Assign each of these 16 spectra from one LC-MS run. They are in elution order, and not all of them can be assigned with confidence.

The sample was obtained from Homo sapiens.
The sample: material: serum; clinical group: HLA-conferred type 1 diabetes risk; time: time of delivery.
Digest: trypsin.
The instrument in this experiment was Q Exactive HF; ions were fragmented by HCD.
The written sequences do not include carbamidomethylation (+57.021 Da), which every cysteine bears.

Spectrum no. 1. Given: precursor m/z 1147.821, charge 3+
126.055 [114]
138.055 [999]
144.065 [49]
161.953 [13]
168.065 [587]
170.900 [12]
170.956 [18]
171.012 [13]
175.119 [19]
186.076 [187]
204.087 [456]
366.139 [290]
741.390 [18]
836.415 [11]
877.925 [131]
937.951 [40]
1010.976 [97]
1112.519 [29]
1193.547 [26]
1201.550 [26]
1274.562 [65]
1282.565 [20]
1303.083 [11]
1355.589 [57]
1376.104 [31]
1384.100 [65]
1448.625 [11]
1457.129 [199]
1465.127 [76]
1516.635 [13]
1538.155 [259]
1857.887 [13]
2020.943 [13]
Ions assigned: nothing assigned
Possible identities: none found

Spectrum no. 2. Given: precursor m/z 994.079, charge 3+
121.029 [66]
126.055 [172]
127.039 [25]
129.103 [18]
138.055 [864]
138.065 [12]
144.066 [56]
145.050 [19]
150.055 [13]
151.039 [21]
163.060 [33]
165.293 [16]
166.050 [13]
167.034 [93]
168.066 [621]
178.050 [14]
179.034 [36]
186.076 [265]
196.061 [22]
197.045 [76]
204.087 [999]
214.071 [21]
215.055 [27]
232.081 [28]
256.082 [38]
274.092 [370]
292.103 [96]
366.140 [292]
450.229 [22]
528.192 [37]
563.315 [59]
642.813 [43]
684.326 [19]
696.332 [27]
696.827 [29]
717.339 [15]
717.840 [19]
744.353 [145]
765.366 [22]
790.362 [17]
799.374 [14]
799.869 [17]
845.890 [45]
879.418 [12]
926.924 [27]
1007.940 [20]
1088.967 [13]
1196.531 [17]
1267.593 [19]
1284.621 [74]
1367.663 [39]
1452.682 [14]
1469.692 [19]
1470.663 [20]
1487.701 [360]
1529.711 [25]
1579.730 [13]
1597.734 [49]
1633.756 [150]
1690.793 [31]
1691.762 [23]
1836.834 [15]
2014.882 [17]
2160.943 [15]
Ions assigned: [(204.09, "oxonium HexNAc"), (138.06, "oxonium HexNAc fragment"), (168.07, "oxonium HexNAc-2H2O"), (274.09, "oxonium NeuAc-H2O"), (1487.70, "Y1"), (366.14, "oxonium HexHexNAc"), (186.08, "oxonium HexNAc-H2O"), (1633.76, "Y1+Fuc"), (744.35, "Y1++"), (292.10, "oxonium NeuAc"), (1284.62, "Y0"), (563.32, "y(5)"), (144.07, "oxonium HexNAc fragment"), (845.89, "Y2++"), (642.81, "Y0++"), (528.19, "oxonium Hex2HexNAc"), (1690.79, "Y2"), (926.92, "Y3++"), (450.23, "y(4)"), (765.37, "y(7)"), (1007.94, "Y4++"), (2014.88, "Y4"), (1836.83, "Y2+Fuc"), (1088.97, "Y5++"), (879.42, "y(8)")]
Possible identities:
#1 YKN(+1694.60)NSDISSTR isolated at M+1, 90%
Explained intensity: 80%
Taxon: Homo sapiens
Order not shown by the fragments: Y1-N3, S5-D6, S8-R11

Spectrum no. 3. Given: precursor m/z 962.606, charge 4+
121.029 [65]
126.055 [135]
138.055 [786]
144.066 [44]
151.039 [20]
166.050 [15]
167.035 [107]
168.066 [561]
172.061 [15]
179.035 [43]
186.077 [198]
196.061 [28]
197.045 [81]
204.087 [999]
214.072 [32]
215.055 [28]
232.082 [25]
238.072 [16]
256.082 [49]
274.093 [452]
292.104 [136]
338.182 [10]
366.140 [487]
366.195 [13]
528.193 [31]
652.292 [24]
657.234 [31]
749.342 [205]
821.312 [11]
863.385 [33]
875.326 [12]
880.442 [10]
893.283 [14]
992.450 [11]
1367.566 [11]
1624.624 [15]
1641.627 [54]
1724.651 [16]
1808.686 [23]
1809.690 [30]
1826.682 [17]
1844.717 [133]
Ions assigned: [(204.09, "oxonium HexNAc"), (138.06, "oxonium HexNAc fragment"), (168.07, "oxonium HexNAc-2H2O"), (366.14, "oxonium HexHexNAc"), (274.09, "oxonium NeuAc-H2O"), (749.34, "y(6)"), (186.08, "oxonium HexNAc-H2O"), (292.10, "oxonium NeuAc"), (1844.72, "Y1"), (1641.63, "Y0"), (144.07, "oxonium HexNAc fragment"), (863.39, "y(7)"), (657.23, "oxonium HexHexNAcNeuAc"), (528.19, "oxonium Hex2HexNAc"), (652.29, "y(5)"), (893.28, "b(7)"), (821.31, "Y0++"), (1367.57, "y(11)"), (338.18, "y(2)")]
Possible identities:
#1 N(+2204.77)CCNTENPPGCYR isolated at M+1, 90%
Explained intensity: 84%
Taxon: Homo sapiens
Order not shown by the fragments: N1-C2, C3-E6, P9-C11, Y12-R13

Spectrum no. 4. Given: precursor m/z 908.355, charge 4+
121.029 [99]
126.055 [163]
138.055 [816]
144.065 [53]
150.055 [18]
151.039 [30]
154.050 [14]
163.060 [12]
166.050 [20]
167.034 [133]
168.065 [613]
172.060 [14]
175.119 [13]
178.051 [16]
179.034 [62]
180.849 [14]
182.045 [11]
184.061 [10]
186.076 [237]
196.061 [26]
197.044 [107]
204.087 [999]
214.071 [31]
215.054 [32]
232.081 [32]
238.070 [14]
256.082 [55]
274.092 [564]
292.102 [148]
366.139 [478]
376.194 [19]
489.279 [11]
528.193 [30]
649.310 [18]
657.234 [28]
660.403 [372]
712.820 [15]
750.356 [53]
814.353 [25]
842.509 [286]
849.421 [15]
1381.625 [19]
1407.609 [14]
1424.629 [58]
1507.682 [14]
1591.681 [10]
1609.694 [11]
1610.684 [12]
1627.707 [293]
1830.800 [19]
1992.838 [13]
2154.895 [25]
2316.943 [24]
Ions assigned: [(204.09, "oxonium HexNAc"), (138.06, "oxonium HexNAc fragment"), (168.07, "oxonium HexNAc-2H2O"), (274.09, "oxonium NeuAc-H2O"), (366.14, "oxonium HexHexNAc"), (1627.71, "Y1"), (186.08, "oxonium HexNAc-H2O"), (292.10, "oxonium NeuAc"), (1424.63, "Y0"), (144.07, "oxonium HexNAc fragment"), (750.36, "y(6)"), (528.19, "oxonium Hex2HexNAc"), (657.23, "oxonium HexHexNAcNeuAc"), (2154.90, "Y4"), (814.35, "Y1++"), (2316.94, "Y5"), (376.19, "y(3)"), (1830.80, "Y2"), (649.31, "y(5)"), (712.82, "Y0++"), (849.42, "y(7)"), (1992.84, "Y3"), (175.12, "y(1)"), (489.28, "y(4)")]
Possible identities:
#1 MDGASN(+2204.77)VTCINSR isolated at M+1, 90%
Explained intensity: 73%
Taxon: Homo sapiens
Order not shown by the fragments: M1-N6, N11-S12

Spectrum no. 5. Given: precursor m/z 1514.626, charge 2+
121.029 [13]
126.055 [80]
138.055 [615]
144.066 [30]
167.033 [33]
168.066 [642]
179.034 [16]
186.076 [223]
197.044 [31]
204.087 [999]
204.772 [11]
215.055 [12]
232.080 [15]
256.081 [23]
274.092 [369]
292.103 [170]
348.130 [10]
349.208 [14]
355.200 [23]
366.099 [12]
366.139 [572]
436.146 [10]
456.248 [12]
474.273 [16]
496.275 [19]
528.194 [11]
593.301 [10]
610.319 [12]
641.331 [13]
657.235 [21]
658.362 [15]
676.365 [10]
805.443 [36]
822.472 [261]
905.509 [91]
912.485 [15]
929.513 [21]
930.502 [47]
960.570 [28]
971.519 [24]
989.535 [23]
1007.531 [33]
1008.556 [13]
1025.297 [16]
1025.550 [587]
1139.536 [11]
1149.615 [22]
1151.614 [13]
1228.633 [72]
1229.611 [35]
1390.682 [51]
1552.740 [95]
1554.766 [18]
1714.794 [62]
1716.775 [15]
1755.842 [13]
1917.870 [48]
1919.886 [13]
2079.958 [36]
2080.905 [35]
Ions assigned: [(204.09, "oxonium HexNAc"), (168.07, "oxonium HexNAc-2H2O"), (138.06, "oxonium HexNAc fragment"), (1025.55, "Y1"), (366.14, "oxonium HexHexNAc"), (274.09, "oxonium NeuAc-H2O"), (822.47, "Y0"), (186.08, "oxonium HexNAc-H2O"), (292.10, "oxonium NeuAc"), (1552.74, "Y4"), (1228.63, "Y2"), (1714.79, "Y5"), (1390.68, "Y3"), (144.07, "oxonium HexNAc fragment"), (657.24, "oxonium HexHexNAcNeuAc"), (496.28, "y(4)"), (474.27, "b(4)"), (349.21, "y(3)"), (610.32, "y(5)"), (528.19, "oxonium Hex2HexNAc"), (676.37, "b(6)")]
Possible identities:
#1 VLN(+2204.77)FTTK isolated at M+1, 90%
Explained intensity: 84%
Taxon: Homo sapiens
Order not shown by the fragments: V1-L2

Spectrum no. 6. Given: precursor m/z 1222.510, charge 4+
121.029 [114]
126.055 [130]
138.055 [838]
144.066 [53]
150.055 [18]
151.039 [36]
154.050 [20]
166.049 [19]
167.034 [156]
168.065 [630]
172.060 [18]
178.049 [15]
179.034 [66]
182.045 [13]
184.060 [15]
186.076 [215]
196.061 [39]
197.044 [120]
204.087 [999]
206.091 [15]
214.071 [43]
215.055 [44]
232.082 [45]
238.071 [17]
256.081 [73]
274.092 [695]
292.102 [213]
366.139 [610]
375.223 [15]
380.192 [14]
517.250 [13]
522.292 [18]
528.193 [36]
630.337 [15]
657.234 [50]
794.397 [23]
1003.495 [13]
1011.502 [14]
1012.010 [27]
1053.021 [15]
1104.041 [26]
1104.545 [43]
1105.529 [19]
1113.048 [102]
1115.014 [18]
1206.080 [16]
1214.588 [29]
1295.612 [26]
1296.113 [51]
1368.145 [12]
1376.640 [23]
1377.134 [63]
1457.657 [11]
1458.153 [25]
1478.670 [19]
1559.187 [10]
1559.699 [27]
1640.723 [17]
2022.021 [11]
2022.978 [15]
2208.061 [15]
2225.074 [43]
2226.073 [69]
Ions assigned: [(204.09, "oxonium HexNAc"), (138.06, "oxonium HexNAc fragment"), (168.07, "oxonium HexNAc-2H2O"), (366.14, "oxonium HexHexNAc"), (186.08, "oxonium HexNAc-H2O"), (1113.05, "Y1++"), (2226.07, "Y1 iso1"), (1377.13, "Y4++ iso1"), (144.07, "oxonium HexNAc fragment"), (1296.11, "Y3++ iso1"), (2225.07, "Y1"), (528.19, "oxonium Hex2HexNAc"), (1214.59, "Y2++"), (1012.01, "Y0++ iso1"), (1295.61, "Y3++"), (1458.15, "Y5++ iso1"), (1376.64, "Y4++"), (794.40, "y(7)"), (522.29, "y(4)"), (375.22, "y(3)"), (630.34, "b(5)"), (380.19, "b(3)"), (1011.50, "Y0++"), (517.25, "b(4)"), (1457.66, "Y5++")]
Possible identities:
#1 ELHHLQEQNVSNAFLDK carrying about 2864 Da of N-glycan of unsettled composition, taking the precursor as the M+1 isotope peak, 90%

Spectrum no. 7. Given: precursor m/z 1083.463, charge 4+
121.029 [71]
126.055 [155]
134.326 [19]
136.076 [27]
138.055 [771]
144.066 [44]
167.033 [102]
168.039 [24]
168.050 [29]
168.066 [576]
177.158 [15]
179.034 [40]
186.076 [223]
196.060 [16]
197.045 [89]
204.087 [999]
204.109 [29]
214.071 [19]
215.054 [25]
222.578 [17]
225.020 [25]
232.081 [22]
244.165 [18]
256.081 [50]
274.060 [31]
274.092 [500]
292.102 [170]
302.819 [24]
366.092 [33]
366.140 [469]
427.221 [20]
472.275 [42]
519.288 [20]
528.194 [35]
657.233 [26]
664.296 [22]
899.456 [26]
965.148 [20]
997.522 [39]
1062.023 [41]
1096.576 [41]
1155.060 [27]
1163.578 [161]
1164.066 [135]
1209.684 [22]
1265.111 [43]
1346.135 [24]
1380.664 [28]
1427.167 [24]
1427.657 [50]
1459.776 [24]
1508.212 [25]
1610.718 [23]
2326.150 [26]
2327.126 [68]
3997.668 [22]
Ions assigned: [(204.09, "oxonium HexNAc"), (138.06, "oxonium HexNAc fragment"), (168.07, "oxonium HexNAc-2H2O"), (274.09, "oxonium NeuAc-H2O"), (366.14, "oxonium HexHexNAc"), (186.08, "oxonium HexNAc-H2O"), (292.10, "oxonium NeuAc"), (1163.58, "Y1++"), (1427.66, "Y4++ iso1"), (144.07, "oxonium HexNAc fragment"), (1265.11, "Y2++"), (1062.02, "Y0++"), (1096.58, "y(10)"), (997.52, "y(9)"), (528.19, "oxonium Hex2HexNAc"), (136.08, "Imm-Y"), (2326.15, "Y1"), (657.23, "oxonium HexHexNAcNeuAc"), (1508.21, "Y5++"), (1346.14, "Y3++"), (1427.17, "Y4++"), (1459.78, "y(13)"), (664.30, "b(6)"), (1209.68, "y(11)"), (519.29, "y(5)")]
Possible identities:
#1 EGYSNISYIVVNHQGISSR, glycosylated (about 2206 Da of glycan, composition uncertain), taking the precursor as the M+2 isotope peak, 90%

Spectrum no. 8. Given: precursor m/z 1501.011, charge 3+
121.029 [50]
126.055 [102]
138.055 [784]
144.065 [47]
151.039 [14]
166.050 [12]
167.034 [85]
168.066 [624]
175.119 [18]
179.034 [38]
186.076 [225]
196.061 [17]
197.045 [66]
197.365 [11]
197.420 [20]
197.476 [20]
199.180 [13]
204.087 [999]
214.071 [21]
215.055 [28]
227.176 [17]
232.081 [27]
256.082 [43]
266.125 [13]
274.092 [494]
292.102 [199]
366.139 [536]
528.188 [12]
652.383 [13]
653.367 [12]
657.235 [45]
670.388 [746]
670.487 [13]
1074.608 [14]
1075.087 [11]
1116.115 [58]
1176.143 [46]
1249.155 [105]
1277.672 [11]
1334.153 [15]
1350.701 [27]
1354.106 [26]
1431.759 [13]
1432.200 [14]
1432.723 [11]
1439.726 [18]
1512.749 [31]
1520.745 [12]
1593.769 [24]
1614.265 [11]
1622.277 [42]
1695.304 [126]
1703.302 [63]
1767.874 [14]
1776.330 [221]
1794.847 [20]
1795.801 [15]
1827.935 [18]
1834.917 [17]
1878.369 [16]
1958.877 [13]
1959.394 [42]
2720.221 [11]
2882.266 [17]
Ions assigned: nothing assigned
Possible identities: unassigned

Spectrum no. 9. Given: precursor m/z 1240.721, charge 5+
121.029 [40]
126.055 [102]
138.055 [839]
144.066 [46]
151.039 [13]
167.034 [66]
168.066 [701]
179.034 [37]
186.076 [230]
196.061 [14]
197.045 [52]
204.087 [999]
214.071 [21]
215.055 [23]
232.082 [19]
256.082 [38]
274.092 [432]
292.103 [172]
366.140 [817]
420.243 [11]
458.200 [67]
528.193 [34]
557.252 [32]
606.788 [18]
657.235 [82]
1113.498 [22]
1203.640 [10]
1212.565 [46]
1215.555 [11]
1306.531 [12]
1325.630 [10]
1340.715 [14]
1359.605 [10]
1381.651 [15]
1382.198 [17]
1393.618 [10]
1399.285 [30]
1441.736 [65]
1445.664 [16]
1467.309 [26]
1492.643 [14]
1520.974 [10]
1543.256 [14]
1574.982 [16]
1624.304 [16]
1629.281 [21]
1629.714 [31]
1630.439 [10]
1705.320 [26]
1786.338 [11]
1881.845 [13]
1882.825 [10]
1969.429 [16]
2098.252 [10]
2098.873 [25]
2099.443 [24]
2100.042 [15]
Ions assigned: nothing assigned
Possible identities: none found

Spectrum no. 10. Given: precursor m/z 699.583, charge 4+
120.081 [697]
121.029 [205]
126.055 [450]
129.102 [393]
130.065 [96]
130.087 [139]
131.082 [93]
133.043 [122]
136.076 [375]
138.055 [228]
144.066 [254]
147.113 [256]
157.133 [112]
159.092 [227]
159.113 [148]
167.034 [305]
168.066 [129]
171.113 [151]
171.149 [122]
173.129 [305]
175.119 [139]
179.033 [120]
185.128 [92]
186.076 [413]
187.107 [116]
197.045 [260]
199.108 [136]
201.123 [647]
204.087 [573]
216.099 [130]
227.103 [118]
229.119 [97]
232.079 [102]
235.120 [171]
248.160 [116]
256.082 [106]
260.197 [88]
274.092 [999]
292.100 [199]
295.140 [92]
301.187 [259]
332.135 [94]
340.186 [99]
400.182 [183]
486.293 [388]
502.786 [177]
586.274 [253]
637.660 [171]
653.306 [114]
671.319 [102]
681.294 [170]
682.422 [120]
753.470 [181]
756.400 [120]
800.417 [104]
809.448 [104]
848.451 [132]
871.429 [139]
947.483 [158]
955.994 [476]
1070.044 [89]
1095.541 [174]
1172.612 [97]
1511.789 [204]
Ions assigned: nothing assigned
Possible identities: unassigned

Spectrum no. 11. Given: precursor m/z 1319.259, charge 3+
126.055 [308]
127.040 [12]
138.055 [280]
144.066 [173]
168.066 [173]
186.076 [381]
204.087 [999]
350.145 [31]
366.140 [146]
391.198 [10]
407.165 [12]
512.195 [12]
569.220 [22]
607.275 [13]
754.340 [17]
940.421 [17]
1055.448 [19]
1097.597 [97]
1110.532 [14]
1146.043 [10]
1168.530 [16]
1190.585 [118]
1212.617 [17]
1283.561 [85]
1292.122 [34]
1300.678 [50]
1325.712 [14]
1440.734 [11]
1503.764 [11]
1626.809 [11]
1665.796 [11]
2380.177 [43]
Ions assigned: nothing assigned
Possible identities: not identified

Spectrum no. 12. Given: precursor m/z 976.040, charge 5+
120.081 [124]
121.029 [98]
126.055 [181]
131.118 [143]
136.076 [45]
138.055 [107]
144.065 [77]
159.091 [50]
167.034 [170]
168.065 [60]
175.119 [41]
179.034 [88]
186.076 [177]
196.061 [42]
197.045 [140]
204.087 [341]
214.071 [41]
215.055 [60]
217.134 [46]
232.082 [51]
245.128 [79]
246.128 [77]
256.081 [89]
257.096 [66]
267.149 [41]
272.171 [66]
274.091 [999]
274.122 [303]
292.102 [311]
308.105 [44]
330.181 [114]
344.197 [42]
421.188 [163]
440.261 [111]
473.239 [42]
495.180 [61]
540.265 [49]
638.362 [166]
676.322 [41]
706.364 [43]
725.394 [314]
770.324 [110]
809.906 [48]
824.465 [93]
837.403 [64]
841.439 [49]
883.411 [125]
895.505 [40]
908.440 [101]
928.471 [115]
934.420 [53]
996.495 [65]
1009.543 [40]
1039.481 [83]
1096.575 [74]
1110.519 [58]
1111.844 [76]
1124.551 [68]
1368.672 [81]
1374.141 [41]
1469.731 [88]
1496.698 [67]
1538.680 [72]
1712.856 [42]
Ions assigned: nothing assigned
Possible identities: none found

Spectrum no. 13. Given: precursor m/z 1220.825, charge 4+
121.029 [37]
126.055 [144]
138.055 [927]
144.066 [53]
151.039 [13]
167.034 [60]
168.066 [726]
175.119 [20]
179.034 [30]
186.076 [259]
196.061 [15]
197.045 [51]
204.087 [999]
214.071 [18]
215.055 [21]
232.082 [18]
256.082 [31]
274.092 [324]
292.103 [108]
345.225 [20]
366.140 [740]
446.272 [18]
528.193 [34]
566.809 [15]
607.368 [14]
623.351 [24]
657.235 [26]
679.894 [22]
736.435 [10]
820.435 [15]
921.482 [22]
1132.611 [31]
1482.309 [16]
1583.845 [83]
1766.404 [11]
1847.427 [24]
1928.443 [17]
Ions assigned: [(204.09, "oxonium HexNAc"), (138.06, "oxonium HexNAc fragment"), (366.14, "oxonium HexHexNAc"), (168.07, "oxonium HexNAc-2H2O"), (186.08, "oxonium HexNAc-H2O"), (1583.85, "Y1++"), (144.07, "oxonium HexNAc fragment"), (528.19, "oxonium Hex2HexNAc"), (1132.61, "b(10)"), (623.35, "b(11)++"), (1847.43, "Y4++"), (679.89, "b(12)++"), (921.48, "y(8)"), (345.23, "y(3)"), (175.12, "y(1)"), (446.27, "y(4)"), (1482.31, "Y0++"), (566.81, "b(10)++"), (820.44, "y(7)"), (607.37, "b(5)"), (1766.40, "Y3++"), (736.44, "b(13)++")]
Possible identities:
#1 LSLHRPALEDLLLGSEANLTCTLTGLR, glycosylated (about 1915 Da of glycan, composition uncertain), taking the precursor as the M+2 isotope peak, 90%

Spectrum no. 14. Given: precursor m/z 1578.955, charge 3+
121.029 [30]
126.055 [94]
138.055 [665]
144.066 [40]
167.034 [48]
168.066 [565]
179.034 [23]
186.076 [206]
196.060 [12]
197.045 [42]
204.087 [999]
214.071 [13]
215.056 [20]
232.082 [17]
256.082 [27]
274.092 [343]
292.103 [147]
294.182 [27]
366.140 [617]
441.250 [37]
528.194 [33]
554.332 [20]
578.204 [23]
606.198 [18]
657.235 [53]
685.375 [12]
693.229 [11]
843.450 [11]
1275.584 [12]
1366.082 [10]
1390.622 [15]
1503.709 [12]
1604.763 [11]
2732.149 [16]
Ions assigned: nothing assigned
Possible identities: unidentified

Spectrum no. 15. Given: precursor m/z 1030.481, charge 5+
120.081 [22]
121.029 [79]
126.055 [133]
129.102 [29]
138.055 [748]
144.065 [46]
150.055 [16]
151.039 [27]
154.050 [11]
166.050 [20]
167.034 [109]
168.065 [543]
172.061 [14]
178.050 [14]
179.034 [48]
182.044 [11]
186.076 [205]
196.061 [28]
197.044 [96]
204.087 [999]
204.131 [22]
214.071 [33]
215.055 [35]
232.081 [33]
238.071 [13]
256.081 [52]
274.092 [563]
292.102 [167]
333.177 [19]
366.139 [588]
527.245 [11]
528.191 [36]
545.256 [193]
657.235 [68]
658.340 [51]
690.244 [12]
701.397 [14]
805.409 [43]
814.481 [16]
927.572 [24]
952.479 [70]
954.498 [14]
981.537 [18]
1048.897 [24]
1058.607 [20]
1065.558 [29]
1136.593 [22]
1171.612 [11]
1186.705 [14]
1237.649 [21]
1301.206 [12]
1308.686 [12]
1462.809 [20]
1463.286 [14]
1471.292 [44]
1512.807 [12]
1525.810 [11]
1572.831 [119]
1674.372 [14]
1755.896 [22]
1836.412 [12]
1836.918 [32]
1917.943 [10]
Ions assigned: [(204.09, "oxonium HexNAc"), (138.06, "oxonium HexNAc fragment"), (366.14, "oxonium HexHexNAc"), (274.09, "oxonium NeuAc-H2O"), (168.07, "oxonium HexNAc-2H2O"), (186.08, "oxonium HexNAc-H2O"), (545.26, "y(5)"), (292.10, "oxonium NeuAc"), (1572.83, "Y1++"), (952.48, "y(8)"), (657.24, "oxonium HexHexNAcNeuAc"), (658.34, "y(6)"), (144.07, "oxonium HexNAc fragment"), (1471.29, "Y0++"), (805.41, "y(7)"), (528.19, "oxonium Hex2HexNAc"), (1836.92, "Y4++ iso1"), (1065.56, "y(9)"), (129.10, "y(1)-H2O"), (1048.90, "Y1+++"), (927.57, "b(8)"), (1755.90, "y(16)"), (1136.59, "y(10)"), (120.08, "Imm-F"), (1237.65, "y(11)"), (1058.61, "b(9)"), (333.18, "y(3)"), (814.48, "b(7)"), (701.40, "b(6)"), (1674.37, "Y2++"), (1186.71, "b(10)"), (1836.41, "Y4++"), (1308.69, "y(12)"), (527.25, "y(5)-H2O")]
Possible identities:
#1 KLSSWVLLMKYLGN(+2204.77)ATAIFFLPDEGK isolated at M+2, 90%
Explained intensity: 84%
Taxon: Homo sapiens
Order not shown by the fragments: K1-V6, Y11-N14, P22-D23, E24-K26

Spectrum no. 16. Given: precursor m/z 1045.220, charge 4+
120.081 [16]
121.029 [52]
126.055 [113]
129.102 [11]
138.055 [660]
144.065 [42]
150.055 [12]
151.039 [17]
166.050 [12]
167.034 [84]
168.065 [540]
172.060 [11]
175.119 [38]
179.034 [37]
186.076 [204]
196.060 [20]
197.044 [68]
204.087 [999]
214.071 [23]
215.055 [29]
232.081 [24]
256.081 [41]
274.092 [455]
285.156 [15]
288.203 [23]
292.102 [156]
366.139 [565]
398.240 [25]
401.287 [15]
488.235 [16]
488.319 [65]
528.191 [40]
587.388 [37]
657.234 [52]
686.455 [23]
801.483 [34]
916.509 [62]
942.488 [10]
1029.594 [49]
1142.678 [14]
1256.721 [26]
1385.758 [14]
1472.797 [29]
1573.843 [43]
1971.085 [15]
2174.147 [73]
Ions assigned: [(204.09, "oxonium HexNAc"), (138.06, "oxonium HexNAc fragment"), (366.14, "oxonium HexHexNAc"), (168.07, "oxonium HexNAc-2H2O"), (274.09, "oxonium NeuAc-H2O"), (186.08, "oxonium HexNAc-H2O"), (292.10, "oxonium NeuAc"), (2174.15, "Y1"), (488.32, "y(4)"), (916.51, "y(8)"), (657.23, "oxonium HexHexNAcNeuAc"), (1029.59, "y(9)"), (1573.84, "y(14)"), (144.07, "oxonium HexNAc fragment"), (528.19, "oxonium Hex2HexNAc"), (175.12, "y(1)"), (587.39, "y(5)"), (801.48, "y(7)"), (1472.80, "y(13)"), (1256.72, "y(11)"), (398.24, "b(4)"), (288.20, "y(2)"), (686.46, "y(6)"), (285.16, "b(3)"), (401.29, "y(3)"), (1971.09, "Y0"), (1142.68, "y(10)"), (1385.76, "y(12)"), (942.49, "b(9)")]
Possible identities:
#1 AVN(+2204.77)ITSENLIDDVVSLIR isolated at M+2, 90%
Explained intensity: 88%
Taxon: Homo sapiens
Order not shown by the fragments: A1-N3